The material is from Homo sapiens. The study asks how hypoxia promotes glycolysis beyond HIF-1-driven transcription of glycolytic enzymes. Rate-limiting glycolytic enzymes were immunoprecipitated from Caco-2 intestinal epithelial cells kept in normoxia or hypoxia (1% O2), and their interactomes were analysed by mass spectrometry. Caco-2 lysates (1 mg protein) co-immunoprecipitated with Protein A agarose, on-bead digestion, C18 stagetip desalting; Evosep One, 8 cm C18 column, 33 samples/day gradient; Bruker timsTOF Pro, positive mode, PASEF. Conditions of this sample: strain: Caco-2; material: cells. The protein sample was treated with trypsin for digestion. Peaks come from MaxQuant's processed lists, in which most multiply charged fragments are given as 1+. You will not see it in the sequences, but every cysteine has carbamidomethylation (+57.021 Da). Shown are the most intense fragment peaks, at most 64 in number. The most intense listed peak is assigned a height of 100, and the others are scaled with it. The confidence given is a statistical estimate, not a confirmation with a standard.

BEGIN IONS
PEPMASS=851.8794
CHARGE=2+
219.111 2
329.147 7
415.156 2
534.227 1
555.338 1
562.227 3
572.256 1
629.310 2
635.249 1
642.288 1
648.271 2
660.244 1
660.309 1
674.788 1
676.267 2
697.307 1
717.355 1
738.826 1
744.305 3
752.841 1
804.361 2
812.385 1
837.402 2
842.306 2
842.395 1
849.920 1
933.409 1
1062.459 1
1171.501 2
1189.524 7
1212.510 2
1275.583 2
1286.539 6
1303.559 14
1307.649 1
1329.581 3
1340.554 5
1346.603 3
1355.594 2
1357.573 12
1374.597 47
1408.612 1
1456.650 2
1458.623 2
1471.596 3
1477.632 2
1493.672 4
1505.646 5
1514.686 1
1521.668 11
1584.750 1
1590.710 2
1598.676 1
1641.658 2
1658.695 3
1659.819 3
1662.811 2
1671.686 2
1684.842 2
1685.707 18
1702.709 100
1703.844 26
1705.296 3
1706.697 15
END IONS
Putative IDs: {"ADNNFNKEQQNAFY": 0.99}
Precursor mass error: +3.5 ppm | Matched intensity: 35% | Source protein: Immunoglobulin G-binding protein A (spa, P38507) | Residues: 154-167 | Species: Staphylococcus aureus | Neutral mass: 1701.744 Da
Annotated peaks: {"329.147": "y2+", "415.156": "b4+", "534.227": "a5+", "562.227": "b5+", "642.288": "y5+", "648.271": "a6+", "676.267": "b6+", "804.361": "b7+", "933.409": "b8+", "1171.501": "b10-H2O+", "1189.524": "b10+", "1286.539": "b11-NH3+", "1303.559": "b11+", "1346.603": "a12+", "1357.573": "b12-NH3+", "1374.597": "b12+", "1493.672": "a13+", "1521.668": "b13+"}